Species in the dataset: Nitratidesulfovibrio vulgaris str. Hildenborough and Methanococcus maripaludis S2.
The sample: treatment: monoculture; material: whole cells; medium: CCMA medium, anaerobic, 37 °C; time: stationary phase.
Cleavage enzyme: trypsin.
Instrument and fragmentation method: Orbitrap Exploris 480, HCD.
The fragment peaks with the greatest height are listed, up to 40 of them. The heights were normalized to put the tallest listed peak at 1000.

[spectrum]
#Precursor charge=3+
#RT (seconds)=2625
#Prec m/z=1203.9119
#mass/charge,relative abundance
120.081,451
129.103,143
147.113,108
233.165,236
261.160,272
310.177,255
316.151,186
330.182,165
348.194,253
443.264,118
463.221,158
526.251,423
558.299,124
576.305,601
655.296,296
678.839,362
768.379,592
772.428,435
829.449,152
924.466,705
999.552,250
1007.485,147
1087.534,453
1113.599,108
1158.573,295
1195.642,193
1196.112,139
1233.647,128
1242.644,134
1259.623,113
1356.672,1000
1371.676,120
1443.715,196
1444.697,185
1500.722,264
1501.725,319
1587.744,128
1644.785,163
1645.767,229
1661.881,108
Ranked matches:
* LFSLDPVGGINEESSFTATGSGSPTAYGVLESEYK (0.99)
Modified residues: none; Chemical formula: C160H241N37O58; Mass error: +2.6 ppm; Bonds covered: 23 of 34; Source protein: Proteasome subunit beta (psmB, Q6LZD4); Stretches of unproven order: L1-F2, L4-D5, P6-V7, G9-I10, S14-T19, G28-V29, S32-E33
Annotation: 147.113 (y1), 310.177 (y2), 526.251 (y4), 655.296 (y5), 768.379 (y6), 924.466 (y8), 1087.534 (y9), 1158.573 (y10), 1259.623 (y11), 1356.672 (y12), 678.839 (y12^2), 1443.715 (y13), 1500.722 (y14), 1587.744 (y15), 1644.785 (y16), 261.160 (b2), 348.194 (b3), 576.305 (b5), 772.428 (b7), 829.449 (b8), 999.552 (b10), 1113.599 (b11), 1242.644 (b12), 1371.676 (b13), 129.103 (y1-18), 330.182 (b3-18), 443.264 (b4-18), 558.299 (b5-18), 233.165 (a2), 316.151 (int(SLD)), 463.221 (int(FSLD)), 120.081 (immonium F), 1501.725 (y14 M+1)